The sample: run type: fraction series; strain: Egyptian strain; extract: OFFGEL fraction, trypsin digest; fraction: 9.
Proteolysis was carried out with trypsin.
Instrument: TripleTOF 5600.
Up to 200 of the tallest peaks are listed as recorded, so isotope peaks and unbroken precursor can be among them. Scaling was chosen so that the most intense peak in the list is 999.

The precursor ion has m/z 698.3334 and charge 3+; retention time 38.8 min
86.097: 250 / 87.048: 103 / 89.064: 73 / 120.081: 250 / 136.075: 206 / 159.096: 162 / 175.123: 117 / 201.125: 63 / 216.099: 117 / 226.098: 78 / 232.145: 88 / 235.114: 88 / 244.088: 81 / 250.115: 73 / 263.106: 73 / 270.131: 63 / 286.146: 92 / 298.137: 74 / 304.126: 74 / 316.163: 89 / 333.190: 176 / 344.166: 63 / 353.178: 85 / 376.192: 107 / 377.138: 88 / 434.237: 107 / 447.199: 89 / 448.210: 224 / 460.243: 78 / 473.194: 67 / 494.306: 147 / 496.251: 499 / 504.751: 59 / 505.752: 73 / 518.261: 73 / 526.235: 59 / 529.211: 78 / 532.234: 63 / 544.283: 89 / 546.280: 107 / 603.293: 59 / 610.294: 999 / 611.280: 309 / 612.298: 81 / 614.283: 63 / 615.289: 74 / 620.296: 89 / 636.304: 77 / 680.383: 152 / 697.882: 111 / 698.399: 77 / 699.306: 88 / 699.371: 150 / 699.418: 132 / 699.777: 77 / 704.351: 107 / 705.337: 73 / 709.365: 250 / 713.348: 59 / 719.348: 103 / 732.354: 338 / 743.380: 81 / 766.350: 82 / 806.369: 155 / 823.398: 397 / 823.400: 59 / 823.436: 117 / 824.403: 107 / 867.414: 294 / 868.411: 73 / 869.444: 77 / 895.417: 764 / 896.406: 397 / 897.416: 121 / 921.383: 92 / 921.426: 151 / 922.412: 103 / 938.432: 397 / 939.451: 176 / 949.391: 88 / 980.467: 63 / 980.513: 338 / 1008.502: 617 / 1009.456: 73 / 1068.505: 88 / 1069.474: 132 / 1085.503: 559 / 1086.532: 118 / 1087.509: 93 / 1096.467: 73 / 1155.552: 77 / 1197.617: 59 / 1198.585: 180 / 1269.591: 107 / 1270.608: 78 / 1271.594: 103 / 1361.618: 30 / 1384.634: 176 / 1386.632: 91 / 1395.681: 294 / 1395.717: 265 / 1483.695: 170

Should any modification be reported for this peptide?
No.

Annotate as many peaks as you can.
y5 (610.294) | b6 (895.417) | b7 (1008.502) | y9 (1085.503) | y4 (496.251) | y8 (938.432) | b5 (732.354) | a6 (867.414) | L/I immonium (86.097) | F immonium (120.081) | y6 (709.365) | b6²⁺ (448.210) | Y immonium (136.075) | y10 (1198.585) | b10 (1384.634) | y3 (333.190) | b11 (1483.695) | y7-NH3 (806.369) | a5 (704.351) | b14-H2O²⁺ (922.412) | b2 (286.146) | y3-NH3 (316.163) | b8 (1155.552) | a6 13C (868.411) | b7²⁺ (504.751) | y7 (823.400)

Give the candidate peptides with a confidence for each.
ERPYWYLFDNVNYTGR [99%]

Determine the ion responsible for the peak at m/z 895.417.
m/z 895.417 is b6: the first 6 residues (ERPYWY), charge 1+.

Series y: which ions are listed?
y3, y4, y5, y6, y7, y8, y9 and y10.